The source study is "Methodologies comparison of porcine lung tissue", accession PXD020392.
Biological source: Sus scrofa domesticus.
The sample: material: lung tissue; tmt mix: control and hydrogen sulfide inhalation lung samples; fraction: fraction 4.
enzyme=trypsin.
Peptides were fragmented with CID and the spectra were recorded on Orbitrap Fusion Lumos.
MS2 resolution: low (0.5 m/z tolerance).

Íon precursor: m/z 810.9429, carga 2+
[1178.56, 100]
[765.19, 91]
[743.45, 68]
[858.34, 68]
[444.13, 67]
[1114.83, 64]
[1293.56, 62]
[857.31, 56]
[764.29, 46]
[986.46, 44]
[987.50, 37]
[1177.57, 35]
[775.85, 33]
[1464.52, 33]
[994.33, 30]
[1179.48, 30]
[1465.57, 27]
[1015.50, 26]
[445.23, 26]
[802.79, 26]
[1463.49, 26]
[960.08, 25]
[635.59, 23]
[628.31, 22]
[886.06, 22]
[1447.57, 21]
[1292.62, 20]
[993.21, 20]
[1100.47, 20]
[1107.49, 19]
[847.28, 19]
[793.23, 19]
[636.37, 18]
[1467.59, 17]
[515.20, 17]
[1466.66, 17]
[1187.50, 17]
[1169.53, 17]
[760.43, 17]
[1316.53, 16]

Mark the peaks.
444.13 = b2 | 445.23 = b2 isotope | 515.20 = b3 | 628.31 = b4 | 635.59 = y5 | 764.29 = y6 | 857.31 = b6 | 986.46 = b7 | 993.21 = y8 | 1169.53 = b9-NH3 | 1177.57 = y10 | 1292.62 = y11 | 1316.53 = b10-NH3

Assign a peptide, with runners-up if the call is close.
(tmt)-VDALNDEISFLR
Reliability: 0.99
Other candidates: none in contention

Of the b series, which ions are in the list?
b2, b3, b4, b6 and b7.

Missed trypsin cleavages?
No missed sites.